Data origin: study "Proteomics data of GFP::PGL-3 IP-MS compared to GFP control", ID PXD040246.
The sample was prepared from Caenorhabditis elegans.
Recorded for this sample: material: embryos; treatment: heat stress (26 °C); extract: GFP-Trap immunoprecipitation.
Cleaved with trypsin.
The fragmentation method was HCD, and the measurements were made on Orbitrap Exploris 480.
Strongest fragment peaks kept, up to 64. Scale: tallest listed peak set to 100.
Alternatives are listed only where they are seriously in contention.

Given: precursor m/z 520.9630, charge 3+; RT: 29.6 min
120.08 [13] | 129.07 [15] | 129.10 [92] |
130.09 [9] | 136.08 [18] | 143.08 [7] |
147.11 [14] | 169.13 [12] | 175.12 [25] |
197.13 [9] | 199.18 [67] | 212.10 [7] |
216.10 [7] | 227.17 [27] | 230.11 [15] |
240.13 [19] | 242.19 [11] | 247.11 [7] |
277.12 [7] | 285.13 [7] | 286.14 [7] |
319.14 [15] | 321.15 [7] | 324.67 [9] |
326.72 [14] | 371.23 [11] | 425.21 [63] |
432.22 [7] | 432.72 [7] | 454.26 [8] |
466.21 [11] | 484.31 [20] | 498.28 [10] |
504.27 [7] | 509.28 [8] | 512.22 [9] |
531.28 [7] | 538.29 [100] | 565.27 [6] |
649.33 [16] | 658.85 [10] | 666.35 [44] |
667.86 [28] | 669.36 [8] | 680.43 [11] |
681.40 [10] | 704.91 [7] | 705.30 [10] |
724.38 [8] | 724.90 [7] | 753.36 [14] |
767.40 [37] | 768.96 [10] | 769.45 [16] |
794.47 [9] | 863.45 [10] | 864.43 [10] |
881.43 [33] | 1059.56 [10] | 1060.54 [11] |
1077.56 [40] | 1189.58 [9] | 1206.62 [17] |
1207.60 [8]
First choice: ILKEPVNTQLSYR, 99%
Modifications: none
Chemical formula: C70H117N19O21
Precursor error: +0.0 ppm
Protein match: Uncharacterized helicase C28H8.3 (C28H8.3, Q09475)
Residues: 1105-1117
Organism: Caenorhabditis elegans
Neutral mass: 1559.867 Da
Order not shown by the fragments: P5-V6, S11-Y12
Peak identities: 136.08 (imm. Y), 169.13 (b3-H2O++), 175.12 (y1), 197.13 (int PV), 199.18 (a2), 212.10 (int TQ-H2O), 216.10 (int NT), 227.17 (b2), 230.11 (int TQ), 242.19 (int LK), 321.15 (y2-NH3), 324.67 (y5-H2O++), 371.23 (int LKE), 425.21 (y3), 432.22 (y7-H2O++), 454.26 (int KEPV), 484.31 (b4), 538.29 (y4), 649.33 (y5-NH3), 658.85 (y11-H2O++), 666.35 (y5), 667.86 (y11++), 680.43 (b6), 767.40 (y6), 794.47 (b7), 1059.56 (y9-H2O), 1060.54 (y9-NH3), 1077.56 (y9), 1189.58 (y10-NH3), 1206.62 (y10)